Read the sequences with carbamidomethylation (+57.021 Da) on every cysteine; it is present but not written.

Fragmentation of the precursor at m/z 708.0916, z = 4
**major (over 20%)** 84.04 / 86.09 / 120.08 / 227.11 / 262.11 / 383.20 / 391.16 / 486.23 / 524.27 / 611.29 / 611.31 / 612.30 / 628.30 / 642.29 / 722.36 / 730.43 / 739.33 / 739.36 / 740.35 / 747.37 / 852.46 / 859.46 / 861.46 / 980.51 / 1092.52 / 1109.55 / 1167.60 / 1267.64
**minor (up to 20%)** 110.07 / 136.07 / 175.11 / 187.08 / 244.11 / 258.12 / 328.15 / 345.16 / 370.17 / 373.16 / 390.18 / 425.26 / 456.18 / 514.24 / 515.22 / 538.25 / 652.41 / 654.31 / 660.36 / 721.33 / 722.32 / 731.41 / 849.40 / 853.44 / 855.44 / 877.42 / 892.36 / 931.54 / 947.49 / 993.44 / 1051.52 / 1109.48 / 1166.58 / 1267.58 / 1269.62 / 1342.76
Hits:
- GAFNFDQETVINPETGEQIQSWYR, probability 90%
Modified residues: none
Molecular formula: C126H181N33O42
Calculated monoisotopic mass: 2828.3042 Da
Mass error: +11.7 ppm
Matched intensity: 37%
Cleavages seen: 11 of 23
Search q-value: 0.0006
Protein match: Dipeptidyl peptidase 3 (DPP3, Q9NY33)
Protein's organism: Homo sapiens
Neutral mass: 2828.337 Da
Order taken from the database: G1-N4, F5-V10, I11-N12, P13-E14, W22-R24
Ion assignments: 524.27: y(3)+ | 611.29: y(4)+ | 739.36: y(5)+ | 852.46: y(6)+ | 980.51: y(7)+ | 1109.55: y(8)+ | 1166.58: y(9)+ | 1267.64: y(10)+ | 747.37: y(12)++ | 390.18: b(4)+ | 1109.48: b(10)+ | 721.33: y(5)-H2O+ | 722.32: y(5)-NH3+ | 1092.52: y(8)-NH3+ | 373.16: b(4)-NH3+ | 892.36: b(8)-NH3+ | 391.16: internal-FDQ | 86.09: imm L/I | 136.07: imm Y

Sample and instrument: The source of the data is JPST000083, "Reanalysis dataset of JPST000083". The biological material was derived from Homo sapiens. The sample: strain: 414C2 induced pluripotent stem cell line; material: cells. Enzyme used for proteolysis: trypsin. What were the spectra measured on? TripleTOF 5600.